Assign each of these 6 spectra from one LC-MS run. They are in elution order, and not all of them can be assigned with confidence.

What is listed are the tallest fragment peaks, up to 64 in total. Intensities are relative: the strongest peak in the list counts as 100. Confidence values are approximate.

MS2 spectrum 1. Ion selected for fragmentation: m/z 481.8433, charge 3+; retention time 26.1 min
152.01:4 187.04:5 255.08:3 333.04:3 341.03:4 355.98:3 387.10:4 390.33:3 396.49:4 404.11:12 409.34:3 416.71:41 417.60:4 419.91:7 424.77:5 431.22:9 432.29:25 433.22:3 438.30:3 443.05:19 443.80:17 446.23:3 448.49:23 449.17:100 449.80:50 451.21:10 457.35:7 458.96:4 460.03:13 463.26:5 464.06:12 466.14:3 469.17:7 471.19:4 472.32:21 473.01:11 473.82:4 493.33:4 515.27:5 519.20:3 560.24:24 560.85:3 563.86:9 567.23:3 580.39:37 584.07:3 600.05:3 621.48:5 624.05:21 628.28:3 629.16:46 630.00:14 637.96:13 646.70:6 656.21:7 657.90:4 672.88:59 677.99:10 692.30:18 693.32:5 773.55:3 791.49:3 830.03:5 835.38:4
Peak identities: 187.04 b2; 390.33 b7-H3PO4++; 449.17 precursor-H3PO4+++; 469.17 y4-H3PO4; 563.86 y8++; 567.23 y4; 580.39 y9-H3PO4++; 624.05 y10-H3PO4++; 629.16 y9++; 672.88 y10++; 692.30 b6-H2O; 693.32 b6-H2O isotope
Top hit: VSMS[Phospho]PKS[Phospho]PQS[Phospho]R (prob. 80%); none of these (prob. 20%)

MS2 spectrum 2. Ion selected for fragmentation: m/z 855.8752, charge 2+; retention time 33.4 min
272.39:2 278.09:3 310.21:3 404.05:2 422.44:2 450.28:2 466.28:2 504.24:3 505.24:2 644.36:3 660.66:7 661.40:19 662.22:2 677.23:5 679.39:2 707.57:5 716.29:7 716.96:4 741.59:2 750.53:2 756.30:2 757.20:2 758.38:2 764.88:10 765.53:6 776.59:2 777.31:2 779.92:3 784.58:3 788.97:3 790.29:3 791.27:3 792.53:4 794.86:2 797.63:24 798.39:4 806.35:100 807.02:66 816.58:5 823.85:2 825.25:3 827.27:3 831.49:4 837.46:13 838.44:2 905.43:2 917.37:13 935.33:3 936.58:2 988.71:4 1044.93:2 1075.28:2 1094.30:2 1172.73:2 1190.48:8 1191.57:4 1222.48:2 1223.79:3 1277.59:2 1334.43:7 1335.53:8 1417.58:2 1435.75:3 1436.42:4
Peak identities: 278.09 b3-H3PO4; 677.23 y6; 716.29 y14++; 764.88 y15++; 790.29 y7; 806.35 precursor-H3PO4++; 935.33 b10-H3PO4; 1190.48 y11; 1222.48 b13-H3PO4; 1334.43 y13
Top hit: T[Phospho]PPGSPSSELSAEDQK picked at isotope +1 (prob. 90%)

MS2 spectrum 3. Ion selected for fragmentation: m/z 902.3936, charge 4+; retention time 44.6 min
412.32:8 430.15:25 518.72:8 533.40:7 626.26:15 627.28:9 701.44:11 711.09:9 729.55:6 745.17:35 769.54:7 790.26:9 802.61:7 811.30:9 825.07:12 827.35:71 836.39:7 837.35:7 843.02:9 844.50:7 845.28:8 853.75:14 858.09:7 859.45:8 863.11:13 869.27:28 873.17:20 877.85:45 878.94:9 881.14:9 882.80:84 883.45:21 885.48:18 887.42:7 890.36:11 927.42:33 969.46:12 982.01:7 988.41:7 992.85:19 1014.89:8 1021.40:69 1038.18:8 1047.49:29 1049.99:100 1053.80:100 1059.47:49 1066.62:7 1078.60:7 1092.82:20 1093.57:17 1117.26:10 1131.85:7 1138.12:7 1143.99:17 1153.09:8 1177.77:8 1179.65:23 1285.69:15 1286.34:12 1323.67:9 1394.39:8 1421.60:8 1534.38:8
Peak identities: 430.15 b5; 518.72 y9++; 626.26 b7; 701.44 y13-H3PO4++; 802.61 b18-H2O++; 811.30 b18++; 827.35 y15++; 843.02 y16-H3PO4++; 859.45 y25+++; 877.85 precursor-H3PO4++++; 887.42 a10; 927.42 y17++; 992.85 y18++; 1021.40 y19++; 1049.99 y20++; 1059.47 y31+++; 1092.82 y32+++; 1143.99 y22++; 1179.65 y23++; 1285.69 b27++
Top hit: SAGDVPVTTSDAFATSGGMAEPGS[Phospho]PKAPVS[Phospho]PDSAQR picked at isotope +1 (prob. 60%); SAGDVPVTTSDAFATSGGMAEPGS[Phospho]PKAPVSPDS[Phospho]AQR picked at isotope +1 (prob. 30%); none of these (prob. 10%)
The peaks do not settle the modification site.

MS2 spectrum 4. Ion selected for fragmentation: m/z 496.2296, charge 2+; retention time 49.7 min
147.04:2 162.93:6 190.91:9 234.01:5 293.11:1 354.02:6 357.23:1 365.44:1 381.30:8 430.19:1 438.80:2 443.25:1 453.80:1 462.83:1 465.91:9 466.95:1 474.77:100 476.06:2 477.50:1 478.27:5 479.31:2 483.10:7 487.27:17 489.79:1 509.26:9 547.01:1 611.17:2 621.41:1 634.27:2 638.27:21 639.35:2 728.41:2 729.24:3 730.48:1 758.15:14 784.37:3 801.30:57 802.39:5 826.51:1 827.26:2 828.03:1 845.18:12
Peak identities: 162.93 a1; 190.91 b1; 234.01 y2; 354.02 b2; 381.30 y3; 483.10 b3; 487.27 precursor-H2O++; 509.26 y4; 611.17 b4; 638.27 y5; 639.35 y5 isotope; 758.15 b5; 784.37 y6-NH3; 801.30 y6; 802.39 y6 isotope; 845.18 b6
Top hit: [Carbamyl]-FYEQFSK (prob. 90%)

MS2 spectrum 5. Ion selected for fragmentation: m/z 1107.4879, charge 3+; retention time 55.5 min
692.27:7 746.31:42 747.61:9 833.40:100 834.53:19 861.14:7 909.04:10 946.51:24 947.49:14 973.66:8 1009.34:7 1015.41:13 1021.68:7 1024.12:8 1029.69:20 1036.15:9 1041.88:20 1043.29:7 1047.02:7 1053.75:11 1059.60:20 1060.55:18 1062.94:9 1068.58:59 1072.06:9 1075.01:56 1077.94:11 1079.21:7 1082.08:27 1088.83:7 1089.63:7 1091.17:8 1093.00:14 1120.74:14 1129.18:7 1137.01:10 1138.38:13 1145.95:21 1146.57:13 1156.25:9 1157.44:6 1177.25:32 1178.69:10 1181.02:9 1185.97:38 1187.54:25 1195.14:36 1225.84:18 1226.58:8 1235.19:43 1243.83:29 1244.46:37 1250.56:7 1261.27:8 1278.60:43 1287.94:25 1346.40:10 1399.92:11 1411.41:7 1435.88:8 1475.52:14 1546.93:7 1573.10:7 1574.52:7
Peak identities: 746.31 y6; 833.40 y7; 834.53 y7 isotope; 946.51 y8; 947.49 y8 isotope; 1059.60 y9; 1082.08 b21-H3PO4++; 1093.00 y20++; 1137.01 y21++; 1138.38 b22-H3PO4++; 1178.69 b22-H2O++; 1187.54 b22++; 1195.14 b23-H3PO4++; 1235.19 b23-H2O++; 1244.46 b23++; 1250.56 b11; 1278.60 b24-H2O++; 1287.94 b24++; 1399.92 b26++; 1573.10 b29++
Top hit: LLGSS[Phospho]DDLS[Phospho]SDSEGHIAEESALLSPQQAFR picked at isotope +1 (prob. 15%); LLGS[Phospho]SDDLS[Phospho]SDSEGHIAEESALLSPQQAFR picked at isotope +1 (prob. 15%); LLGS[Phospho]S[Phospho]DDLSSDSEGHIAEESALLSPQQAFR picked at isotope +1 (prob. 10%); LLGSS[Phospho]DDLSS[Phospho]DSEGHIAEESALLSPQQAFR picked at isotope +1 (prob. 10%); none of these (prob. 50%)
The peaks do not settle the modification site.

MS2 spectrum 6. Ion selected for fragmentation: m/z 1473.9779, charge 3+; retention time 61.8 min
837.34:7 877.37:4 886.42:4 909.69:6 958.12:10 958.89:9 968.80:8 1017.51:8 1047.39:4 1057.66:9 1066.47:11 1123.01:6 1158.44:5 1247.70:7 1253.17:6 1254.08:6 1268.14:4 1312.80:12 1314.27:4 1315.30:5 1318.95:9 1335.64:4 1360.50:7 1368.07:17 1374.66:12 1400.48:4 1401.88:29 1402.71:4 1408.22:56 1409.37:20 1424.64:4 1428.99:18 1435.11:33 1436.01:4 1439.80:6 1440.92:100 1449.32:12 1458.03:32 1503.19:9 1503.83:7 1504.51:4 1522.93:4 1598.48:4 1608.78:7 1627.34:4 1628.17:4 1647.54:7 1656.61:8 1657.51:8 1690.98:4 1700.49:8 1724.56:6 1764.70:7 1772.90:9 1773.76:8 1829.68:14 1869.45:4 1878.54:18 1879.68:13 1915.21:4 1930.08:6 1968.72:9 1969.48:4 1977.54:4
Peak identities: 837.34 y14-H3PO4++; 1017.51 y18-H3PO4++; 1066.47 y18++; 1123.01 y19++; 1312.80 y36-H2O+++; 1318.95 y36+++; 1374.66 b13; 1428.99 b28++; 1440.92 precursor-H3PO4+++; 1449.32 y26-H2O++; 1458.03 y26++; 1503.83 b14; 1522.93 y27++; 1656.61 y13-H2O or y30++; 1829.68 y33++ or y34-H3PO4++; 1878.54 y34++; 1968.72 y36-H2O++ or y36-NH3++; 1977.54 y36++
Top hit: TSEFPTPLFSGPLEPVAC[Carbamidomethyl]GSVISEGSPLTEQEES[Phospho]S[Phospho]PSHDR picked at isotope +2 (prob. 25%); TSEFPTPLFSGPLEPVAC[Carbamidomethyl]GSVISEGSPLTEQEESS[Phospho]PS[Phospho]HDR picked at isotope +2 (prob. 25%); TSEFPTPLFSGPLEPVAC[Carbamidomethyl]GSVISEGS[Phospho]PLTEQEESS[Phospho]PSHDR picked at isotope +2 (prob. 15%); TSEFPTPLFSGPLEPVAC[Carbamidomethyl]GSVISEGSPLTEQEES[Phospho]SPS[Phospho]HDR picked at isotope +2 (prob. 5%); none of these (prob. 30%)
The peaks do not settle the modification site.

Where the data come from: The sample material stems from Mus musculus. Tissue protein extracts separated by SDS-PAGE (65 µg), gel slices digested in-gel with trypsin; phosphopeptides enriched by SCX fractionation and IMAC; LC-MS/MS on LTQ-Velos-Orbitrap. Recorded for this sample: run type: fraction series; material: testis; extract: phosphopeptides, SCX-IMAC enrichment; fraction: 3. Enzyme: trypsin. MS2 fragmentation method: CID. Low-resolution MS/MS; allow 0.5 m/z on fragment masses.